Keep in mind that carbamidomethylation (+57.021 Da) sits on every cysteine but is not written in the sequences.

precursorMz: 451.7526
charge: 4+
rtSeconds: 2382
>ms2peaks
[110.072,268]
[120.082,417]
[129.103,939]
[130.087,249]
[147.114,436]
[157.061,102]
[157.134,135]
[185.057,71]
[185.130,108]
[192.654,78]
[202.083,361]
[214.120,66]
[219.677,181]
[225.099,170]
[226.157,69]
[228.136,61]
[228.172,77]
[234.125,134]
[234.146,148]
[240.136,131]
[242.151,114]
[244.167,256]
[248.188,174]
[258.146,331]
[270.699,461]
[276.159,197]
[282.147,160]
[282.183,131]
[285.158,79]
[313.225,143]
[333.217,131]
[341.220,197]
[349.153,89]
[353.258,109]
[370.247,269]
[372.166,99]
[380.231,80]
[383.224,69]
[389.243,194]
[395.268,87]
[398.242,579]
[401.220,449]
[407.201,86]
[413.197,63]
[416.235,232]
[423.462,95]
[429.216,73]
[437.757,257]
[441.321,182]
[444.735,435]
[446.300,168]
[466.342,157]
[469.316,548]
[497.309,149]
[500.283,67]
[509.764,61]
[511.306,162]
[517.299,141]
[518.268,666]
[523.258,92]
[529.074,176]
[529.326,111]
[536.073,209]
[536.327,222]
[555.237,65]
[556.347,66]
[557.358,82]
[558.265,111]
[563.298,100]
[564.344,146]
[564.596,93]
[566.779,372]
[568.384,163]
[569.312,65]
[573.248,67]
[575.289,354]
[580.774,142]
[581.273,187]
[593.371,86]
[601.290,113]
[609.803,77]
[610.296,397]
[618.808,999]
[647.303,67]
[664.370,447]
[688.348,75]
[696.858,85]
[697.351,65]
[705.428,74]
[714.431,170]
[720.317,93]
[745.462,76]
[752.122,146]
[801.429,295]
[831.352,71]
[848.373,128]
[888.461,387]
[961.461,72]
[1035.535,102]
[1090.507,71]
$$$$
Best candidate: VKALGVSNFSHFQIEK
How sure: high
PTMs: none | Molecular formula: C83H130N22O23 | Theoretical neutral mass: 1802.9679 Da | Precursor mass error: +7.4 ppm | Matched intensity: 59% | Bonds covered: 13 of 15 | From protein: Aldo-keto reductase family 1 member B10 (AKR1B10, O60218) | Position in protein: 154-169 | Protein's organism: Homo sapiens | Order not fixed by the main ion series: V1-K2, A3-L4
Annotation:
110.072 immonium H
120.082 immonium F
129.103 y1-H2O
130.087 y1-NH3
147.114 y1
157.134 int(AL-CO)
185.130 int(AL)
202.083 int(SN)
225.099 int(SH)
226.157 b5-H2O(2+)
228.172 b2
242.151 int(QI)
258.146 y2-H2O
276.159 y2
282.183 b3-NH3
313.225 int(KAL)
341.220 int(ALGV)
349.153 int(SNF)
370.247 int(KALG)
372.166 int(FSH)
389.243 y3
395.268 b4-NH3
401.220 y6(2+)
413.197 int(HFQ)
441.321 a5
444.735 y7(2+)
469.316 b5
517.299 y4
518.268 y8(2+)
566.779 y9-NH3(2+)
568.384 b6
575.289 y9(2+)
609.803 y10-H2O(2+)
610.296 y10-NH3(2+)
618.808 y10(2+)
664.370 y5
688.348 y12-NH3(2+)
696.858 y12(2+)
801.429 y6
888.461 y7
1035.535 y8

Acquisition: organism=Homo sapiens. Method used for fragmentation: HCD.